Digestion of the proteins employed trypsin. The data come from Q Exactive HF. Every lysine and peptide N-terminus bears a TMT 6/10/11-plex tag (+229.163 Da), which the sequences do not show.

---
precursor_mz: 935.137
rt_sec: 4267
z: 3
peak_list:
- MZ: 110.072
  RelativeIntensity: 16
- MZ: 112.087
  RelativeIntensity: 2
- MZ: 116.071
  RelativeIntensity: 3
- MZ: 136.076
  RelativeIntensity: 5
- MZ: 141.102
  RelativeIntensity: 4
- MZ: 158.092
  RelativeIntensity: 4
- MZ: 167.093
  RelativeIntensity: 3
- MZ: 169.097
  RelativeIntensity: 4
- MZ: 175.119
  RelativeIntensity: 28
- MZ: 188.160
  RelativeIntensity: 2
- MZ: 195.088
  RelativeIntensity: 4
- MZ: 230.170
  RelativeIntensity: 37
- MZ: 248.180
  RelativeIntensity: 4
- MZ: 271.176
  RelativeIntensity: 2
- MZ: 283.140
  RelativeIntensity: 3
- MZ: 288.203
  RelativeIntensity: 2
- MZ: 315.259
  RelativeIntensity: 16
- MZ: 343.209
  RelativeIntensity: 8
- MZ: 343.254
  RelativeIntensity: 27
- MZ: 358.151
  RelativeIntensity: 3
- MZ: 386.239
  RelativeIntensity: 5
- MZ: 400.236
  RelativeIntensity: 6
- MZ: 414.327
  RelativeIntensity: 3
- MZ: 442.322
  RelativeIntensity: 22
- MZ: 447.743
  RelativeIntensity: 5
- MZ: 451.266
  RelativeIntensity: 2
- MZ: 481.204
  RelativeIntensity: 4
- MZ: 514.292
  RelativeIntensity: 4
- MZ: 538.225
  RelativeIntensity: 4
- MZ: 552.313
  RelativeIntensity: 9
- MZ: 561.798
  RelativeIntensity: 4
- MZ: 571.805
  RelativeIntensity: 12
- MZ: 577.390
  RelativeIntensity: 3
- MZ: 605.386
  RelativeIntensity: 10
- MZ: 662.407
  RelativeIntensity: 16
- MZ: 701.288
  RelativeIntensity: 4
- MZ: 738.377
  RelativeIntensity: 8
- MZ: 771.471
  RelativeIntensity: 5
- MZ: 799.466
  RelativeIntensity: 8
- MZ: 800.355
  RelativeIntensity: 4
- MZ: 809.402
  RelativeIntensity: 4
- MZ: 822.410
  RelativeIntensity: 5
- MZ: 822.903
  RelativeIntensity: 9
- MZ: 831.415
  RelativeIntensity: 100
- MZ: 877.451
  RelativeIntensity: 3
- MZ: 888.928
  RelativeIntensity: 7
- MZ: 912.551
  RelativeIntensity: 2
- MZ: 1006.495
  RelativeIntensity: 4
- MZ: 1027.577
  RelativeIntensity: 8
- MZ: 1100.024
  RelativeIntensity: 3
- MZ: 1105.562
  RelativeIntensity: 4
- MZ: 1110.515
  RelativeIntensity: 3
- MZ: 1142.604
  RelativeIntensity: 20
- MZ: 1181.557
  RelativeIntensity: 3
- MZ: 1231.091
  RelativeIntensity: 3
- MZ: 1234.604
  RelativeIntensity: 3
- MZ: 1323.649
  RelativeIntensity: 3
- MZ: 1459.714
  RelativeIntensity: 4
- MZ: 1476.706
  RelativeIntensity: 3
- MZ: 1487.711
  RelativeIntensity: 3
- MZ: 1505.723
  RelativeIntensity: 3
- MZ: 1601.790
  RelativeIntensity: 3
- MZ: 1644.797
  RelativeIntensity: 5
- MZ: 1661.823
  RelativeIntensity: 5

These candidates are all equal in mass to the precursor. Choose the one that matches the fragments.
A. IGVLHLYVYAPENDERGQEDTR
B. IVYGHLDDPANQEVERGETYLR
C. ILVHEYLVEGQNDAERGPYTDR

B, sequence IVYGHLDDPANQEVERGETYLR. Number of matched b and y ions: 4 for A, 24 for B and 3 for C.

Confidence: 0.99
Peak identities: 110.072 = imm(H) | 112.087 = imm(R-NH3) | 136.076 = imm(Y) | 141.102 = int. PA-CO | 158.092 = y1-NH3 | 167.093 = int. GH-CO | 169.097 = int. PA | 175.119 = y1 | 195.088 = int. GH | 230.170 = whole tag | 271.176 = y2-NH3 | 283.140 = int. PAN | 288.203 = y2 | 315.259 = a1 | 343.254 = b1 | 358.151 = int. YGH | 400.236 = b5(2+) | 414.327 = a2 | 442.322 = b2 | 447.743 = y7(2+) | 451.266 = y3 | 481.204 = int. HLDD | 514.292 = b7(2+) | 552.313 = y4 | 561.798 = y9(2+) | 571.805 = b8(2+) | 577.390 = a3 | 605.386 = b3 | 662.407 = b4 | 738.377 = y6 | 771.471 = a5 | 799.466 = b5 | 822.410 = y14-H2O(2+) | 822.903 = y14-NH3(2+) | 831.415 = y14(2+) | 877.451 = y7-NH3 | 888.928 = y15(2+) | 912.551 = b6 | 1006.495 = y8-NH3 | 1027.577 = b7 | 1100.024 = y19(2+) | 1105.562 = y9-NH3 | 1142.604 = b8 | 1181.557 = y20(2+) | 1231.091 = y21(2+) | 1234.604 = y10-NH3 | 1476.706 = y12-NH3 | 1644.797 = y14-NH3 | 1661.823 = y14